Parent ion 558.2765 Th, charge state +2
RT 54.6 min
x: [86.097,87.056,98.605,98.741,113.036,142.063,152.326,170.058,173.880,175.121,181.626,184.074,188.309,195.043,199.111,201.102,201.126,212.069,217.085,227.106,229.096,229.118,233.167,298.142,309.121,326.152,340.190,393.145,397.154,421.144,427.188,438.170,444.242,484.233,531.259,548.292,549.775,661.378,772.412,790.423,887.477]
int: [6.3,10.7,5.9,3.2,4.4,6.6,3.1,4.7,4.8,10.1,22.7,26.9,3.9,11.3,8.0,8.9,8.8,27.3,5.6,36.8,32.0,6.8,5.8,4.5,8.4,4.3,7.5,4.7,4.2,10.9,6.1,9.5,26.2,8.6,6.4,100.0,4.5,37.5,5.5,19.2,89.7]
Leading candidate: NNPEIPFER
How sure: 0.99
Formula: C49H74N14O16; Calculated mass: 1114.5407 Da; Error: -2.0 ppm; Explained intensity: 74%
Peak annotations: immonium L/I 86.097; a1 87.056; y1 175.121; internal-PE-28 199.111; a2 201.102; b2-17 212.069; internal-PE 227.106; b2 229.096; b3-17 309.121; b3 326.152; internal-PEI 340.190; b4-17 438.170; y7^2 444.242; y4-17 531.259; y4 548.292; parent-17^2 549.775; y5 661.378; y6-18 772.412; y6 790.423; y7 887.477

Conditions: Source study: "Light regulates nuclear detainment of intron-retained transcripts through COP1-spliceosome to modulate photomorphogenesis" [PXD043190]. organism=Arabidopsis thaliana. Protease: trypsin. The mass spectrometer used was Orbitrap Fusion, with HCD as the fragmentation method.